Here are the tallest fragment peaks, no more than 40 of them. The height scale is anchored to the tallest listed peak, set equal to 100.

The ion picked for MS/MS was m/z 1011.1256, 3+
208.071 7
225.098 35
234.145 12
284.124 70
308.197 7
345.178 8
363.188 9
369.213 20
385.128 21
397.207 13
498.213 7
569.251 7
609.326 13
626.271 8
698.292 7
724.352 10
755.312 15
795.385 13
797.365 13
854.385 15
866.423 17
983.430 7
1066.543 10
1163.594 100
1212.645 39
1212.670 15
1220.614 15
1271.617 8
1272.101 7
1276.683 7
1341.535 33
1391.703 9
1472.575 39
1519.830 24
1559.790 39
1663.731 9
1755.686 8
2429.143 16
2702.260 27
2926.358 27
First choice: SHC(cam)IAE(cam)VENDEMPADLPSLAADFVESK (50%); alternatively SHC(cam)IAEVE(cam)NDEMPADLPSLAADFVESK (20%)
Neutral mass: 3030.355 Da
Assigned peaks (first sequence):
m/z 234.145: y(2)
m/z 363.188: y(3)
m/z 609.326: y(5)
m/z 724.352: y(6)
m/z 795.385: y(7)
m/z 866.423: y(8)
m/z 1066.543: y(10)
m/z 1163.594: y(11)
m/z 1276.683: y(12)
m/z 1391.703: y(13)
m/z 1559.790: y(15)
m/z 225.098: b(2)
m/z 385.128: b(3)
m/z 498.213: b(4)
m/z 569.251: b(5)
m/z 755.312: b(6)
m/z 854.385: b(7)
m/z 983.430: b(8)
m/z 1341.535: b(11)
m/z 1472.575: b(12)
m/z 1755.686: b(15)
m/z 345.178: y(3)-H2O
m/z 284.124: int. PAD
m/z 369.213: int. PSLA
m/z 397.207: int. PADL

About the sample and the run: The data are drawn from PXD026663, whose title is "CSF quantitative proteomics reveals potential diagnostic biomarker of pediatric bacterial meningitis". Sample organism: Homo sapiens. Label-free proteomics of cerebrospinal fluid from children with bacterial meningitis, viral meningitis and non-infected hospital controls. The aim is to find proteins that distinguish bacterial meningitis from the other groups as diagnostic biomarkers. Conditions of this sample: material: cerebrospinal fluid. Digest: trypsin. The mass spectrometer used for acquisition was Q Exactive. Note that fragments of known charge are reported as if singly charged.